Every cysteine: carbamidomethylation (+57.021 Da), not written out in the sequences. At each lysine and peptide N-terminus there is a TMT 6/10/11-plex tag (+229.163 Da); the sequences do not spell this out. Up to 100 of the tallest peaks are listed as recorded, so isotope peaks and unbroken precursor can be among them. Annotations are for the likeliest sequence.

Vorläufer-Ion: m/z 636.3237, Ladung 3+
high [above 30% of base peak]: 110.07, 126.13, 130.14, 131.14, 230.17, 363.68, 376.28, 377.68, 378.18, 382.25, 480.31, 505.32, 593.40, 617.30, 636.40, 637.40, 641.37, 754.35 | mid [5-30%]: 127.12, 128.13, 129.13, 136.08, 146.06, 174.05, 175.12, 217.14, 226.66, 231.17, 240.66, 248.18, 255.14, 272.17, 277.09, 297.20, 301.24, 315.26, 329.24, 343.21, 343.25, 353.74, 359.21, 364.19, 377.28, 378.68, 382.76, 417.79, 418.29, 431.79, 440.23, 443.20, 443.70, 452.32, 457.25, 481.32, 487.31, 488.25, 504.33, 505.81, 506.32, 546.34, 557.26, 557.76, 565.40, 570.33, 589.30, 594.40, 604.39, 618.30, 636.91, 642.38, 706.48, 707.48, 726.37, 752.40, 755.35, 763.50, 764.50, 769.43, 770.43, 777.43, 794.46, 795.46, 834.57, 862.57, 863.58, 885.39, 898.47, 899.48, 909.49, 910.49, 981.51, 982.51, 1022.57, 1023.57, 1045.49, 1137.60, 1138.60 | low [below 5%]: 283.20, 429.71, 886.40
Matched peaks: 376.28 y1; 505.32 y2; 604.39 y3; 794.46 y4; 909.49 y5; 1022.57 y6; 359.21 b1; 488.25 b2; 617.30 b3; 754.35 b4; 377.68 b4^2+; 885.39 b5; 443.20 b5^2+; 557.26 b7^2+; 487.31 y2-18; 777.43 y4-17; 589.30 a3; 110.07 immonium H; 230.17 whole tag; 126.13 tag reporter; 127.12 tag reporter; 128.13 tag reporter; 129.13 tag reporter; 130.14 tag reporter; 131.14 tag reporter; 231.17 whole tag 13C; 377.28 y1 13C; 378.18 b4^2+ 13C; 378.68 b4^2+ 13C2; 443.70 b5^2+ 13C; 506.32 y2 13C; 557.76 b7^2+ 13C; 618.30 b3 13C; 755.35 b4 13C; 795.46 y4 13C; 886.40 b5 13C; 910.49 y5 13C; 1023.57 y6 13C
Best hit: EEEHMIDW[+3.9949]VEK
Match probability: 0.90
Formula: C78[13C]8H133N17[15N]2O27S
Mass error: -2.9 ppm
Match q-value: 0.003
Protein: ATP synthase peripheral stalk subunit b, mitochondrial (Atp5pb, Q9CQQ7)
Residues: 211-221
Organism: Mus musculus
Precursor neutral mass: 1905.949 Da
Residues the ladder does not order: none

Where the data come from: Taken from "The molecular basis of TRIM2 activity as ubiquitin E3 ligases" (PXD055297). The study covers Homo sapiens and Mus musculus. Experimental condition: method: TMT isobaric labelling, high pH reversed-phase fractionation, nanoLC-MS/MS DDA; fraction: fraction 7. Cleaved with trypsin. The fragmentation method was HCD.